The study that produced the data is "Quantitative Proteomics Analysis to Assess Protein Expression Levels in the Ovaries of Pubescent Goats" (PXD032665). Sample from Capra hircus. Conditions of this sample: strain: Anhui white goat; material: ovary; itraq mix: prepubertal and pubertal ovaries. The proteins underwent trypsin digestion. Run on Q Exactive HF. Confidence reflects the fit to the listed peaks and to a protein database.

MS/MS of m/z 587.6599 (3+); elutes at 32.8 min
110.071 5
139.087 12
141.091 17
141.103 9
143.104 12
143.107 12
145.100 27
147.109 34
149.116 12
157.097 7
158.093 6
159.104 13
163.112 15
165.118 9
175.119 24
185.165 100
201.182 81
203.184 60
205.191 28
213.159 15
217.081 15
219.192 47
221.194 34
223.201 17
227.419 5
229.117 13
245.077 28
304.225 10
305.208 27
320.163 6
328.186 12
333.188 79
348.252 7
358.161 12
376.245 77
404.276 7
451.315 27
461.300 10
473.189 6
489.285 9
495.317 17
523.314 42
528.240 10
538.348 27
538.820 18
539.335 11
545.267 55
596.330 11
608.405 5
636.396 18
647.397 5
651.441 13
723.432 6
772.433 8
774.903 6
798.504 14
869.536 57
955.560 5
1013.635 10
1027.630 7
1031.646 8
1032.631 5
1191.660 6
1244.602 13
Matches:
  VIDELDVK(+304.21)PDGTR [very strong]
Molecular formula: C69[13C]7H129N20[15N]O26
Calculated mass: 1759.9623 Da
Mass error: -2.5 ppm
Bond coverage: 8 of 12
Neutral mass: 1759.958 Da
Order taken from the database: V1-I2, E4-L5, P9-D10, G11-T12
Annotated peaks:
110.071 5 unknown
139.087 12 unknown
141.091 17 unknown
141.103 9 unknown
143.104 12 unknown
143.107 12 unknown
145.100 27 unknown
147.109 34 unknown
149.116 12 unknown
157.097 7 unknown
158.093 6 y1-NH3
159.104 13 unknown
163.112 15 unknown
165.118 9 unknown
175.119 24 y1
185.165 100 a2
201.182 81 unknown
203.184 60 unknown
205.191 28 unknown
213.159 15 b2
217.081 15 unknown
219.192 47 unknown
221.194 34 unknown
223.201 17 unknown
227.419 5 unknown
229.117 13 unknown
245.077 28 unknown
304.225 10 unknown
305.208 27 unknown
320.163 6 unknown
328.186 12 b3
333.188 79 y3
348.252 7 unknown
358.161 12 internal-IDE
376.245 77 unknown
404.276 7 unknown
451.315 27 unknown
461.300 10 unknown
473.189 6 internal-DELD
489.285 9 y6++
495.317 17 unknown
523.314 42 unknown
528.240 10 y5-NH3
538.348 27 unknown
538.820 18 y7++
539.335 11 unknown
545.267 55 y5
596.330 11 y8++
608.405 5 unknown
636.396 18 unknown
647.397 5 internal-DVK(+304.21)
651.441 13 unknown
723.432 6 unknown
772.433 8 unknown
774.903 6 y11++
798.504 14 unknown
869.536 57 unknown
955.560 5 unknown
1013.635 10 unknown
1027.630 7 unknown
1031.646 8 unknown
1032.631 5 unknown
1191.660 6 y8
1244.602 13 unknown